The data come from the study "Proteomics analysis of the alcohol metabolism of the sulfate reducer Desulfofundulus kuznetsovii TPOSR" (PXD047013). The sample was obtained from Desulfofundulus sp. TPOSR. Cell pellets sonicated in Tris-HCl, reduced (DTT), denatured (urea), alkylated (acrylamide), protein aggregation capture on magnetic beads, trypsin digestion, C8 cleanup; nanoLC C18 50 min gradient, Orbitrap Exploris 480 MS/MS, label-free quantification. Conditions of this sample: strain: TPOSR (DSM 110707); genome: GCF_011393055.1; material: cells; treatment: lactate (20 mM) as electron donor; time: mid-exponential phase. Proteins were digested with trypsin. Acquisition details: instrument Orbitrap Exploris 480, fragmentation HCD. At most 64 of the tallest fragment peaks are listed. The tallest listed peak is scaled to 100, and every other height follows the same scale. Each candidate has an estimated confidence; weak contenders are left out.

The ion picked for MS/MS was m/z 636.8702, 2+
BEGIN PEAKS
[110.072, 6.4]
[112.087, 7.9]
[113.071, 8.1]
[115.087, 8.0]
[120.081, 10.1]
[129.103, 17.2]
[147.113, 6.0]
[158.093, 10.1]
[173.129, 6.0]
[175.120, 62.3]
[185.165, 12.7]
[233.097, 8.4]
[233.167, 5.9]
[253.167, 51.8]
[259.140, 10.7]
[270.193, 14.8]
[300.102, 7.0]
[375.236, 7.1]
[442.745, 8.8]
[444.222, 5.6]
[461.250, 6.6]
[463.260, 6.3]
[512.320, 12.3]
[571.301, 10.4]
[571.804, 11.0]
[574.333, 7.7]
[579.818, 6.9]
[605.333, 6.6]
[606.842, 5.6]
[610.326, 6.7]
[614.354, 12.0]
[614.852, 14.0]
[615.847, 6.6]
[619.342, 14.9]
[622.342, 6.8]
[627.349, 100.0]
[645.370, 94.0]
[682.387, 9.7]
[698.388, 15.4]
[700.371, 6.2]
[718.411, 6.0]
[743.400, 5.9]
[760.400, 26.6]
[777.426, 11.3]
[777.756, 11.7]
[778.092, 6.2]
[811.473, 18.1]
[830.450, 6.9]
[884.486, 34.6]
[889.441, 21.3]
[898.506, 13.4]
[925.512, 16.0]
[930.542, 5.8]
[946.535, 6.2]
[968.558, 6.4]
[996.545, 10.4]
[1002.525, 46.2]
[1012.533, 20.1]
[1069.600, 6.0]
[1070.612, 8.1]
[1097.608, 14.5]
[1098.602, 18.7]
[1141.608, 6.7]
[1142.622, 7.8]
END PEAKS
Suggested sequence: LGRDITLESLR
Posterior probability: 0.90
PTMs: none
Theoretical neutral mass: 1271.7197 Da
Cleavages seen: 4 of 10
Protein: NADPH-dependent glutamate synthase beta chain (SAMN02745219_00786, A0A1M6CWT1)
Location: 324-334
Order taken from the database: L1-R3, D4-I5, T6-E8, S9-L10
What each peak is:
112.087,immonium R-NH3
158.093,y1-NH3
175.120,y1
375.236,y3
571.804,y10-NH3^2
718.411,y6
898.506,b8
946.535,y8
1098.602,b10
1142.622,y10-NH3
Probably co-isolated: LRIEDALNATR, 2+, precursor 636.36. Ions: b2 270.193, y4 461.250, b4 512.320, y5 574.333, b5 627.349, y6 645.370, b6 698.388, y7 760.400, b7 811.473, y8 889.441, b8 925.512, b9 996.545, y9 1002.525